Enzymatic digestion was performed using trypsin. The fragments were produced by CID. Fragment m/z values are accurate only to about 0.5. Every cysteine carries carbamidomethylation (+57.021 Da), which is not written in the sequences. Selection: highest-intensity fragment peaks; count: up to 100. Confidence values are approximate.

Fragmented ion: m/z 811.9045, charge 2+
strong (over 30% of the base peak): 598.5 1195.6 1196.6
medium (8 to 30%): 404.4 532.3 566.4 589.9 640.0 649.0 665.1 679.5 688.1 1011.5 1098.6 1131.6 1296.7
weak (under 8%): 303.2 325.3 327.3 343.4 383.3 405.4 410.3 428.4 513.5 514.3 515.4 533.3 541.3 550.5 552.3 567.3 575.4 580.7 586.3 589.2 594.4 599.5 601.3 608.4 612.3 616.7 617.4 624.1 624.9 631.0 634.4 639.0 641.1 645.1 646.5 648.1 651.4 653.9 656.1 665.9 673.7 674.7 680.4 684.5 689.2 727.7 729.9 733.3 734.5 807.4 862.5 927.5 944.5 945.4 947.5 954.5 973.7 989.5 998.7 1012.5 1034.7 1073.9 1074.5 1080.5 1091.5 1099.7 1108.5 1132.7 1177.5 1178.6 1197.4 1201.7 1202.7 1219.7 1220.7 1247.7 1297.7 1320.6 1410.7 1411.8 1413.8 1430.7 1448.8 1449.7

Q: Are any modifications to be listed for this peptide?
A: Yes, record oxidation on M8.

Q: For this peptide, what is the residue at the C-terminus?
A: Arginine, written R.

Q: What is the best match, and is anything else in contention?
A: LVNTPSGM[Oxidation]QFQTQR 99%

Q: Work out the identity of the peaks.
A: y2 (303.2), b3 (327.3), y3 (404.4), y3 M+1 (405.4), b4-H2O (410.3), b4 (428.4), y4-H2O (514.3), y4 (532.3), y4 M+1 (533.3), b6-H2O (594.4), y10++ (598.5), b6 (612.3), y11-H2O++ (640.0), y11++ (649.0), b7-H2O (651.4), y5 (679.5), y5 M+1 (680.4), y6 (807.4), b9-NH3 (927.5), b9 (944.5), b9 M+1 (945.4), y7 (954.5), y8 (1011.5), y8 M+1 (1012.5), b10-NH3 (1074.5), y9-H2O (1080.5), b10 (1091.5), y9 (1098.6), y9 M+1 (1099.7), y10-H2O (1177.5), y10-NH3 (1178.6), y10 (1195.6), y10 M+1 (1196.6), b11-H2O (1201.7), b11 (1219.7), b11 M+1 (1220.7), y11 (1296.7), y11 M+1 (1297.7), b12 (1320.6), y12 (1410.7), y12 M+1 (1411.8), b13-H2O (1430.7), b13 (1448.8), b13 M+1 (1449.7)

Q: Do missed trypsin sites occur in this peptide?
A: It has none.

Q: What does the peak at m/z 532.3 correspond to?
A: The annotation at m/z 532.3 is y4, which stands for the last 4 residues (QTQR), charge 1+.

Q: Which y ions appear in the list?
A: y2, y3, y4, y5, y6, y7, y8, y9, y10, y11 and y12.